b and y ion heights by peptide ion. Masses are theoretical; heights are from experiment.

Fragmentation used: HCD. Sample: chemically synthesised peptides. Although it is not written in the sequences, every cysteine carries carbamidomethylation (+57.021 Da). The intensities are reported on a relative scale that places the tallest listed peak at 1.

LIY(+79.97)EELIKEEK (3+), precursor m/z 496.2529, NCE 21
147.113|0.05 y1,
227.175|0.11 b2,
276.155|0.09 y2,
380.234|0.05 y6++,
444.755|0.05 y7++,
509.277|0.01 y8++,
533.293|0.04 y4,
541.780|0.02 b8++,
599.248|0.04 b4,
606.302|0.18 b9++,
630.792|1.00 y9++,
646.377|0.05 y5,
670.823|0.04 b10++,
687.334|0.39 y10++,
728.290|0.06 b5,
841.374|0.03 b6,
954.458|0.02 b7

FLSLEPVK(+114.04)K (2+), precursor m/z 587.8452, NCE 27
147.113|0.09 y1,
261.160|0.57 b2,
293.190|0.01 y4++,
348.192|0.24 b3,
357.711|0.01 y5++,
389.251|0.15 y2,
414.253|0.01 y6++,
457.769|0.06 y7++,
461.276|0.02 b4,
488.319|0.02 y3,
514.311|0.02 y8++,
585.372|1.00 y4,
590.318|0.07 b5,
714.414|0.28 y5,
786.440|0.01 b7,
827.499|0.14 y6,
914.531|0.59 y7,
1027.615|0.01 y8

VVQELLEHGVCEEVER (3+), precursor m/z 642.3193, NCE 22
175.119|0.02 y1,
199.144|0.33 b2,
327.203|0.13 b3,
403.230|0.02 y3,
411.177|0.03 y6++,
456.245|0.07 b4,
503.272|0.04 b9++,
532.273|0.03 y4,
552.806|0.05 b10++,
557.751|0.03 y9++,
569.329|0.06 b5,
622.272|0.06 y10++,
632.821|0.05 b11++,
661.315|0.03 y5,
678.814|0.16 y11++,
682.413|0.04 b6,
697.343|0.01 b12++,
735.356|0.14 y12++,
799.878|0.33 y13++,
811.456|0.01 b7,
821.346|0.07 y6,
863.907|1.00 y14++,
913.441|0.10 y15++,
948.515|0.01 b8,
977.436|0.02 y8,
1005.536|0.04 b9,
1104.605|0.18 b10

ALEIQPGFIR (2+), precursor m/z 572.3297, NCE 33
175.119|0.08 y1,
185.128|0.43 b2,
288.203|0.05 y2,
295.176|0.03 y5++,
314.171|0.39 b3,
427.255|0.05 b4,
492.293|0.05 y4,
555.314|0.01 b5,
589.346|1.00 y5,
717.404|0.31 y6,
830.488|0.29 y7,
959.531|0.25 y8

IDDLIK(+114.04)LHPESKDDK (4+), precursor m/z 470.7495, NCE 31
147.113|0.10 y1,
229.118|0.28 b2,
262.140|0.34 y2,
296.650|0.06 y5++,
344.145|0.40 b3,
377.167|0.06 y3,
409.698|0.25 y7++,
457.229|0.06 b4,
475.256|0.13 y11+++,
478.228|0.07 y8++,
512.951|0.15 y12+++,
534.770|0.14 y9++,
551.293|0.04 y13+++,
589.635|0.10 y14+++,
592.294|0.09 y5,
655.839|1.00 y10++,
712.381|0.97 y11++,
721.336|0.05 y6,
768.923|0.26 y12++,
818.389|0.56 y7,
826.436|0.04 y13++,
955.448|0.11 y8,
1068.532|0.06 y9

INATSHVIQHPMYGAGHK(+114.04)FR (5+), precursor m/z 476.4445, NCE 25
175.119|0.06 y1,
228.134|0.22 b2,
299.171|0.06 b3,
322.187|0.12 y2,
351.196|0.10 y4++,
379.706|0.06 y5++,
415.225|0.06 y6++,
426.545|1.00 y10+++,
443.736|0.07 y7++,
525.267|0.33 y8++,
551.294|0.07 b10++,
552.612|0.15 y13+++,
564.325|0.26 y3,
585.635|0.19 y14+++,
590.788|0.18 y9++,
631.321|0.15 y15+++,
639.314|0.96 y10++,
660.332|0.35 y16+++,
694.015|0.38 y17+++,
707.844|0.11 y11++,
723.378|0.08 b7,
758.406|0.07 y5,
828.415|0.13 y13++,
877.949|0.13 y14++,
1049.528|0.06 y8

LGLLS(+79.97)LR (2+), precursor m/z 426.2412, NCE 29
171.113|0.55 b2,
175.119|0.25 y1,
284.197|0.20 b3,
288.203|0.36 y2,
341.188|0.24 y5++,
455.201|0.34 y3,
568.285|0.19 y4,
681.370|0.19 y5,
738.391|1.00 y6